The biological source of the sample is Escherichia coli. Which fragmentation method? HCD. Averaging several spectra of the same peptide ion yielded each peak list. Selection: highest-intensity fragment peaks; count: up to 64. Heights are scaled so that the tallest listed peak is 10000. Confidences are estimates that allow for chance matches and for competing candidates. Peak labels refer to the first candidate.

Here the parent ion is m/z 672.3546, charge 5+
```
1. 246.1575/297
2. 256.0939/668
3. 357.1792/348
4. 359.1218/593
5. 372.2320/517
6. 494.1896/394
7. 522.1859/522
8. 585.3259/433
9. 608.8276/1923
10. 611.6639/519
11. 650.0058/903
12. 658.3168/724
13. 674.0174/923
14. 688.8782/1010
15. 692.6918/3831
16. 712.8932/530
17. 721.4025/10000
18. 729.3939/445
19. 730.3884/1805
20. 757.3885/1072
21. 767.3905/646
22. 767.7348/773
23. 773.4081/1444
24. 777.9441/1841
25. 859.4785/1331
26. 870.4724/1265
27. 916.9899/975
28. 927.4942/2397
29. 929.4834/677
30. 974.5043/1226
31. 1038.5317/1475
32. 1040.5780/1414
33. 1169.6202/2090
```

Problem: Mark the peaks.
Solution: {"246.1575": "y2", "372.2320": "y6++", "608.8276": "y10++", "721.4025": "y12++", "777.9441": "y13++", "859.4785": "y14++", "916.9899": "y15++", "611.6639": "y15+++", "974.5043": "y16++", "650.0058": "y16+++", "1038.5317": "y18++", "692.6918": "y18+++", "730.3884": "y19+++", "773.4081": "y20+++", "658.3168": "b6", "757.3885": "b7", "870.4724": "b8", "927.4942": "b9", "1040.5780": "b10", "1169.6202": "b11", "712.8932": "y12-NH3++", "256.0939": "b3-H2O", "729.3939": "a7", "357.1792": "internal LGAD", "359.1218": "internal GADD"}

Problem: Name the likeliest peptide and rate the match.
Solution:
1. GSELDRVLGLELGADDYLPKPFNDRELVAR (99%)

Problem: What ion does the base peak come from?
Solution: The ion y12++ accounts for m/z 721.4025: the last 12 residues (PKPFNDRELVAR), charge 2+.

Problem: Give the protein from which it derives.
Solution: Transcriptional regulatory protein CpxR (cpxR, P0AE88), residues 81 to 110.

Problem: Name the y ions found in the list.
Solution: y2, y6, y10, y12, y13, y14, y15, y16, y18, y19 and y20.

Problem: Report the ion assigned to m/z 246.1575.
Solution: m/z: 246.1575 | Ion: y2 | Description: the last 2 residues (AR), charge 1+